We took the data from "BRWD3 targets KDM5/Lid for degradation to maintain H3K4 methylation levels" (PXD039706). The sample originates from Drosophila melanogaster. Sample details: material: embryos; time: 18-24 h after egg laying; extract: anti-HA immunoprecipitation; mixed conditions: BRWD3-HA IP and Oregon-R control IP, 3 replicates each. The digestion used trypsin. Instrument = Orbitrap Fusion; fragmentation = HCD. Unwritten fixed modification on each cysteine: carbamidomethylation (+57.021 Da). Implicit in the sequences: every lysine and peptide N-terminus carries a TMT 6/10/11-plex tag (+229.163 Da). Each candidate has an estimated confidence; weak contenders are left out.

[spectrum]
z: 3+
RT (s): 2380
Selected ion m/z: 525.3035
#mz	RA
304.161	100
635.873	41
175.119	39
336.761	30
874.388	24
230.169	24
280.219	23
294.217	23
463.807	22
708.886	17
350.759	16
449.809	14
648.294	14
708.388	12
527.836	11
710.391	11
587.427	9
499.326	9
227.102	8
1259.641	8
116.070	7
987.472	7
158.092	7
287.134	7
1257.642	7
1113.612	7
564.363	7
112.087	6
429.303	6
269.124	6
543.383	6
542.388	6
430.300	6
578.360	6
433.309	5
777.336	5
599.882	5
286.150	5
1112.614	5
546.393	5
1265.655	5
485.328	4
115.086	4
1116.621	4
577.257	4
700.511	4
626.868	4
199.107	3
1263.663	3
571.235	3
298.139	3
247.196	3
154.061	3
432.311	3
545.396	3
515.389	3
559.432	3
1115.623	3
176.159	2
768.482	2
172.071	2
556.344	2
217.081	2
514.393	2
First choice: KLPEAGTDER
How sure: near certain, 99%
Could also be: none found
PTMs: only the fixed ones; Molecular formula: C62[13C]8H118N16[15N]2O22; Theoretical neutral mass: 1572.8877 Da; Error: +0.6 ppm; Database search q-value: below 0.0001; Residues whose order the peaks leave open: none
Ions assigned: y1 at 175.12, y2 at 304.16, y5 at 577.26, y6 at 648.29, y7 at 777.34, y8 at 874.39, y9 at 987.47, b1 at 587.43, b1^2+ at 294.22, b2 at 700.51, b2^2+ at 350.76, b4^2+ at 463.81, b5^2+ at 499.33, b6^2+ at 527.84, b7^2+ at 578.36, b8^2+ at 635.87, y1-NH3 at 158.09, y2-H2O at 286.15, y2-NH3 at 287.13, b8-H2O^2+ at 626.87, a1 at 559.43, int. PE-CO at 199.11, int. TD at 217.08, int. PE at 227.10, int. PEA at 298.14, int. PEAGTD at 571.24, Imm-R-NH3 at 112.09, cleaved tag at 230.17